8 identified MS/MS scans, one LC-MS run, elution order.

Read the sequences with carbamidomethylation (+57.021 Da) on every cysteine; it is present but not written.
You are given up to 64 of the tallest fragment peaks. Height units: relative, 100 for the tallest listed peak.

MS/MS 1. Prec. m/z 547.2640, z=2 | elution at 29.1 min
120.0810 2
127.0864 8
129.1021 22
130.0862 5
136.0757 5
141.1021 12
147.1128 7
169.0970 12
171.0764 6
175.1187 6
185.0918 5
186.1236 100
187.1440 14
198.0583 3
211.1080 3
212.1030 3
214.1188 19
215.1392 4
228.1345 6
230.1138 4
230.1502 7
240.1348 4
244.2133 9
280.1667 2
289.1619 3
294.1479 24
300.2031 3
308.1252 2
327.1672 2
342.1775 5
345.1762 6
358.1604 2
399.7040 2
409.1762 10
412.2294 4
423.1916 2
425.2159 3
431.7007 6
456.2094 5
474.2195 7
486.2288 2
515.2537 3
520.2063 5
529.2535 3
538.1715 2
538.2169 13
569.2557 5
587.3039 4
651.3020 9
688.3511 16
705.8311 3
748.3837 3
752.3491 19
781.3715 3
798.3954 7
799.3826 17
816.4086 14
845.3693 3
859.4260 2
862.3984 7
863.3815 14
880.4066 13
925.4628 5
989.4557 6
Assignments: 147.1128: y1 +K, 294.1479: y2 +M[Oxidation], 409.1762: y3 +D, 538.2169: y4 +E, 651.3020: y5 +I, 752.3491: y6 +T, 880.4066: y7 +Q, 214.1188: b2 +NV, 342.1775: b3 +Q, 129.1021: y1-H2O, 130.0862: y1-NH3, 230.1502: y2-CH4SO, 345.1762: y3-CH4SO, 474.2195: y4-CH4SO, 520.2063: y4-H2O, 587.3039: y5-CH4SO, 688.3511: y6-CH4SO, 816.4086: y7-CH4SO, 862.3984: y7-H2O, 863.3815: y7-NH3, 431.7007: y7-H2O²⁺, 425.2159: b4-H2O, 186.1236: a2, 187.1440: internal-TI-CO, 212.1030: internal-QT-H2O, 215.1392: internal-TI, 228.1345: internal-VQ, 230.1138: internal-QT, 358.1604: internal-IED
Leading candidate: NVQTIEDM[Oxidation]K
P(correct): 99%

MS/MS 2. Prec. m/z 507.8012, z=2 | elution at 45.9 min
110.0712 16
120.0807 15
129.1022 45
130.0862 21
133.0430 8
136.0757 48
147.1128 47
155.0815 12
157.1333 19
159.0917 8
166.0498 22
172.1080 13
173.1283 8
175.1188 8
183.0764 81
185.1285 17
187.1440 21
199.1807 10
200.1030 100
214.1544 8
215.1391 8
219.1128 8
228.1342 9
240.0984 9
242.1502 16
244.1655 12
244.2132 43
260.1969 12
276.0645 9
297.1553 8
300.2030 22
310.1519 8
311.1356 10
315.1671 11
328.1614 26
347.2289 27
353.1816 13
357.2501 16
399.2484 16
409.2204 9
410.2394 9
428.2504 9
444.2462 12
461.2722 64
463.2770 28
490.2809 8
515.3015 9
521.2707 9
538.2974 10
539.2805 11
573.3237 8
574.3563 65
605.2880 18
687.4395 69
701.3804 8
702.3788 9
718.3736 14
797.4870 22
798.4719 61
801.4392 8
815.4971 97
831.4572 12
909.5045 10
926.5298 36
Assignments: 147.1128: y1 +K, 260.1969: y2 +L, 347.2289: y3 +S, 461.2722: y4 +N, 574.3563: y5 +I, 687.4395: y6 +L, 815.4971: y7 +Q, 200.1030: b2 +AQ, 328.1614: b3 +Q, 129.1022: y1-H2O, 130.0862: y1-NH3, 444.2462: y4-NH3, 797.4870: y7-H2O, 798.4719: y7-NH3, 399.2484: y7-H2O²⁺, 926.5298: y8-NH3, 463.2770: y8-H2O²⁺, 183.0764: b2-NH3, 310.1519: b3-H2O, 311.1356: b3-NH3, 172.1080: a2, 214.1544: internal-QL-CO, 228.1342: internal-IN, 242.1502: internal-QL, 297.1553: internal-INS-H2O, 315.1671: internal-INS, 428.2504: internal-LINS
Leading candidate: AQQLINSLK
P(correct): 99%

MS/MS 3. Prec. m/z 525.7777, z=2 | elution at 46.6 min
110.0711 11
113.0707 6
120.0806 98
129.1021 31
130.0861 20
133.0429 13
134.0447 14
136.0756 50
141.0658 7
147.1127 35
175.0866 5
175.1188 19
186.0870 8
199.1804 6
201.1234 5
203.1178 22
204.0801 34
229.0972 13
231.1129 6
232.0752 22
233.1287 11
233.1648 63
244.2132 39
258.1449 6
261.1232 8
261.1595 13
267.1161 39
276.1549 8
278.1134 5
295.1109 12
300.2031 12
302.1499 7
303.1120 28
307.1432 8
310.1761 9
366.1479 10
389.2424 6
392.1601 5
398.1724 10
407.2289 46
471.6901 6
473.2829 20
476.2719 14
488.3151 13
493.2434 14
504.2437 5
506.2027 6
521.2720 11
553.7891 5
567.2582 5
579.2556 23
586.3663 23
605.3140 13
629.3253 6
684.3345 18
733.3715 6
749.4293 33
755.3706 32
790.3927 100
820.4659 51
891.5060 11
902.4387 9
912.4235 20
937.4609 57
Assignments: 147.1127: y1 +K, 276.1549: y2 +E, 389.2424: y3 +L, 476.2719: y4 +S, 605.3140: y5 +E, 733.3715: y6 +Q, 790.3927: y7 +G, 937.4609: y8 +F, 261.1595: b2 +IF, 129.1021: y1-H2O, 130.0861: y1-NH3, 258.1449: y2-H2O, 233.1648: a2, 120.0806: imm. F
Leading candidate: IFGQESLEK
P(correct): 99%
Probable second peptide in the scan: M[Oxidation]FAYNPYK, charge 2, m/z 525.24; its peaks: 295.1109: b2, 310.1761: y2, 366.1479: b3, 407.2289: y3, 521.2720: y4, 684.3345: y5, 755.3706: y6, 902.4387: y7

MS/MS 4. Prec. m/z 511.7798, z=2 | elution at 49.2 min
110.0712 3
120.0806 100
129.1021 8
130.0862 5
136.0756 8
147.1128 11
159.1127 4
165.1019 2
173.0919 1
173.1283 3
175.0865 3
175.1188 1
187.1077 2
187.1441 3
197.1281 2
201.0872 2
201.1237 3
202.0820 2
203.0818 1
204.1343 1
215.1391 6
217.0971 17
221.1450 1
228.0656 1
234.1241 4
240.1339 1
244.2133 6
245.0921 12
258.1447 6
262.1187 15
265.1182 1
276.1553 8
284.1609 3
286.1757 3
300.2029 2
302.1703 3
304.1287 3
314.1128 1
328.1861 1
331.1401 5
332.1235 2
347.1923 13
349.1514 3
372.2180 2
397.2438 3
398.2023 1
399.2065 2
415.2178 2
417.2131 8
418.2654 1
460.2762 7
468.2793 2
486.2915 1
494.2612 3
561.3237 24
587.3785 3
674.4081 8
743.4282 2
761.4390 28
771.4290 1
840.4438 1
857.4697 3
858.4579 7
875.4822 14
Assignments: 147.1128: y1 +K, 276.1553: y2 +E, 347.1923: y3 +A, 460.2762: y4 +L, 561.3237: y5 +T, 674.4081: y6 +L, 761.4390: y7 +S, 875.4822: y8 +N, 262.1187: b2 +FN, 349.1514: b3 +S, 129.1021: y1-H2O, 130.0862: y1-NH3, 258.1447: y2-H2O, 743.4282: y7-H2O, 372.2180: y7-H2O²⁺, 857.4697: y8-H2O, 858.4579: y8-NH3, 245.0921: b2-NH3, 331.1401: b3-H2O, 332.1235: b3-NH3, 234.1241: a2, 173.0919: internal-AE-CO, 173.1283: internal-SL-CO, 187.1441: internal-LT-CO, 197.1281: internal-LT-H2O, 201.0872: internal-AE, 201.1237: internal-SL, 202.0820: internal-NS, 215.1391: internal-LT, 284.1609: internal-SLT-H2O, 286.1757: internal-TLA, 302.1703: internal-SLT, 415.2178: internal-TLAE, 120.0806: imm. F
Leading candidate: FNSLTLAEK
P(correct): 99%

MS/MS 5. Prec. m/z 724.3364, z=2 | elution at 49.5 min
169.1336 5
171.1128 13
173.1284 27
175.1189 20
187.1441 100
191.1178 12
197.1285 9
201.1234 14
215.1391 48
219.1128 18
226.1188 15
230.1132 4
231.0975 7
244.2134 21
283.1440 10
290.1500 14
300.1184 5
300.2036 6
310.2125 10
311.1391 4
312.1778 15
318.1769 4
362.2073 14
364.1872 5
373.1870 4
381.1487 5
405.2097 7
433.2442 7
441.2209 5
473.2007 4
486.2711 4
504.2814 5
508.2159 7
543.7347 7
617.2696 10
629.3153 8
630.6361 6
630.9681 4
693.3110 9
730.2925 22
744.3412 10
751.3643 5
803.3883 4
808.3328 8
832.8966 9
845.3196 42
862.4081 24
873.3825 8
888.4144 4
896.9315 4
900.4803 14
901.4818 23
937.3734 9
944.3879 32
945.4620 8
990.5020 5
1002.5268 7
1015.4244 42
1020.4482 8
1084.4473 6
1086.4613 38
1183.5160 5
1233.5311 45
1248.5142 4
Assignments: 175.1189: y1 +R, 312.1778: y2 +H, 441.2209: y3 +E, 730.2925: y5 +CE, 845.3196: y6 +D, 944.3879: y7 +V, 1015.4244: y8 +A, 508.2159: y8²⁺, 1086.4613: y9 +A, 543.7347: y9²⁺, 1233.5311: y10 +F, 617.2696: y10²⁺, 215.1391: b2 +TI, 362.2073: b3 +F, 433.2442: b4 +A, 504.2814: b5 +A, 197.1285: b2-H2O, 486.2711: b5-H2O, 187.1441: a2, 171.1128: internal-AV, 191.1178: internal-FA-CO, 219.1128: internal-FA, 290.1500: internal-FAA
Leading candidate: TIFAAVDCEEHR
P(correct): 99%

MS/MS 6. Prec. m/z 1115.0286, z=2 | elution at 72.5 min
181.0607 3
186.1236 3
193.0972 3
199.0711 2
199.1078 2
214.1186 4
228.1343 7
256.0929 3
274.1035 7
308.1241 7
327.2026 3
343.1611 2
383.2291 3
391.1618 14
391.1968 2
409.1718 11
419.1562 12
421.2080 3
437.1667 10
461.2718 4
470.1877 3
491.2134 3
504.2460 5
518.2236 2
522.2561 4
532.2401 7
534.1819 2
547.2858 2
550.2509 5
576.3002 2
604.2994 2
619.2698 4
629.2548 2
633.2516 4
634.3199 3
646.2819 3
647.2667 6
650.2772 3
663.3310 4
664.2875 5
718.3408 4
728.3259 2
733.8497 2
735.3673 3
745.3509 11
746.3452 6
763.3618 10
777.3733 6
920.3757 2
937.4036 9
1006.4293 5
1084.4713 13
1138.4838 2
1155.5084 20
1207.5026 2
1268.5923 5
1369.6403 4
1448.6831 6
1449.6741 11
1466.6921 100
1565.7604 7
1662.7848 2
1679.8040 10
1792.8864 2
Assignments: 461.2718: y4, 576.3002: y5 +D, 663.3310: y6 +S, 777.3733: y7 +N, 937.4036: y8 +C, 1084.4713: y9 +F, 1155.5084: y10 +A, 1268.5923: y11 +I, 1369.6403: y12 +T, 1466.6921: y13 +P, 733.8497: y13²⁺, 1565.7604: y14 +V, 1679.8040: y15 +N, 1792.8864: y16 +I, 274.1035: b3 +ESG, 437.1667: b4 +Y, 550.2509: b5 +I, 664.2875: b6 +N, 763.3618: b7 +V, 920.3757: y8-NH3, 1138.4838: y10-NH3, 1448.6831: y13-H2O, 1449.6741: y13-NH3, 1662.7848: y15-NH3, 199.0711: b2-H2O, 256.0929: b3-H2O, 419.1562: b4-H2O, 532.2401: b5-H2O, 646.2819: b6-H2O, 647.2667: b6-NH3, 745.3509: b7-H2O, 409.1718: a4, 522.2561: a5, 735.3673: a7, 186.1236: internal-NV-CO, 199.1078: internal-PT, 214.1186: internal-NV, 228.1343: internal-IN, 308.1241: internal-SGY, 327.2026: internal-INV, 383.2291: internal-PTIA, 391.1968: internal-YIN, 421.2080: internal-SGYI
Leading candidate: ESGYINVPTIAFCNSDNSLK
P(correct): 99%

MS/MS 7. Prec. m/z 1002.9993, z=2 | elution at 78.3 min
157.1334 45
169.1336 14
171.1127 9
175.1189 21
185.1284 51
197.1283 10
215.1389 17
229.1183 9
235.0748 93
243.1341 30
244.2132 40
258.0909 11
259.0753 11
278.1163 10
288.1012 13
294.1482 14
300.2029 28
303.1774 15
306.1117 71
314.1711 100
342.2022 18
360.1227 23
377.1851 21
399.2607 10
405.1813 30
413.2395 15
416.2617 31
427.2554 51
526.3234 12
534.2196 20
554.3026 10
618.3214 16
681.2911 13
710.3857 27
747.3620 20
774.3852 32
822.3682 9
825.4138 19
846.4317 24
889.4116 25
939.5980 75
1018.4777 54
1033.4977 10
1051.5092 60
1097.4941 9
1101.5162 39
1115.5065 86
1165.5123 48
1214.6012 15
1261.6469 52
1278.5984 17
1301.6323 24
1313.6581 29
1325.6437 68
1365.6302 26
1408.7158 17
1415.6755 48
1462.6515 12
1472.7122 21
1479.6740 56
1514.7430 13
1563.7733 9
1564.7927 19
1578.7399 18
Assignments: 175.1189: y1 +R, 303.1774: y3 +GA, 416.2617: y4 +L, 618.3214: y6 +SD, 747.3620: y7 +E, 846.4317: y8 +V, 1018.4777: y10 +GD, 1165.5123: y11 +M[Oxidation], 1278.5984: y12 +I, 1365.6302: y13 +S, 1479.6740: y14 +N, 1578.7399: y15 +V, 185.1284: b2 +AI, 314.1711: b3 +E, 427.2554: b4 +L, 526.3234: b5 +V, 1101.5162: y11-CH4SO, 1214.6012: y12-CH4SO, 1301.6323: y13-CH4SO, 1415.6755: y14-CH4SO, 1462.6515: y14-NH3, 1514.7430: y15-CH4SO, 157.1334: a2, 399.2607: a4, 342.2022: internal-ELV, 405.1813: internal-SIM[Oxidation]G
Leading candidate: AIELVNSIM[Oxidation]GDVESDLGAR
P(correct): 99%

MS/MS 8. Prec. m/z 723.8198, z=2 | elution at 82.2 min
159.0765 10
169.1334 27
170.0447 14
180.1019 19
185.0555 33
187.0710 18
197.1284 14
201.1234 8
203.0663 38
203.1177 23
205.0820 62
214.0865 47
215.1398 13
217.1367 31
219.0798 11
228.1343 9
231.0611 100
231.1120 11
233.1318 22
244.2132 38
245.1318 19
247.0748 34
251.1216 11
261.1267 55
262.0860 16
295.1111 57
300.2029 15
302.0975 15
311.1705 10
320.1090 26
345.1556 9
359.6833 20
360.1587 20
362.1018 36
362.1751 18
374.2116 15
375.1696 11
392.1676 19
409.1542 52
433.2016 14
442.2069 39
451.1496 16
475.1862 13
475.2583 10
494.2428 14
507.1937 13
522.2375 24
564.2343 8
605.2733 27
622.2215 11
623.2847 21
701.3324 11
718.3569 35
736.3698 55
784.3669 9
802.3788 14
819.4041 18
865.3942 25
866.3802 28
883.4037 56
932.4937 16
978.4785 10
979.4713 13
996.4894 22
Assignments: 205.0820: y2 +DA, 320.1090: y3 +D, 451.1496: y4 +M, 564.2343: y5 +L, 295.1111: b2 +FM[Oxidation], 409.1542: b3 +N, 522.2375: b4 +L, 623.2847: b5 +T, 736.3698: b6 +L, 883.4037: b7 +M[Oxidation], 996.4894: b8 +L, 187.0710: y2-H2O, 302.0975: y3-H2O, 231.1120: b2-CH4SO, 345.1556: b3-CH4SO, 605.2733: b5-H2O, 718.3569: b6-H2O, 819.4041: b7-CH4SO, 865.3942: b7-H2O, 866.3802: b7-NH3, 932.4937: b8-CH4SO, 978.4785: b8-H2O, 979.4713: b8-NH3, 494.2428: a4, 360.1587: internal-LMD, 362.1018: internal-MDD, 362.1751: internal-TLM[Oxidation], 374.2116: internal-LM[Oxidation]L, 375.1696: internal-M[Oxidation]NL, 392.1676: internal-M[Oxidation]LM, 475.1862: internal-LMDD, 475.2583: internal-LTLM[Oxidation], 507.1937: internal-M[Oxidation]LMD
Leading candidate: FM[Oxidation]NLTLM[Oxidation]LMDDA
P(correct): 99%

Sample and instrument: Material from Entamoeba histolytica HM-1:IMSS was analysed. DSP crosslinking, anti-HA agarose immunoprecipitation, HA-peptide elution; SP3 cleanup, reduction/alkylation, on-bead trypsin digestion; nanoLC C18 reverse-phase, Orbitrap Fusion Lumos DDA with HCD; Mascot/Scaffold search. Conditions of this sample: strain: HM-1:IMSS; material: trophozoites; genotype: empty vector (pEhEx-HA mock); treatment: DSP crosslinking; medium: BIS medium; extract: anti-HA co-immunoprecipitation eluate. The proteins underwent trypsin digestion. MS/MS acquired on Orbitrap Fusion Lumos.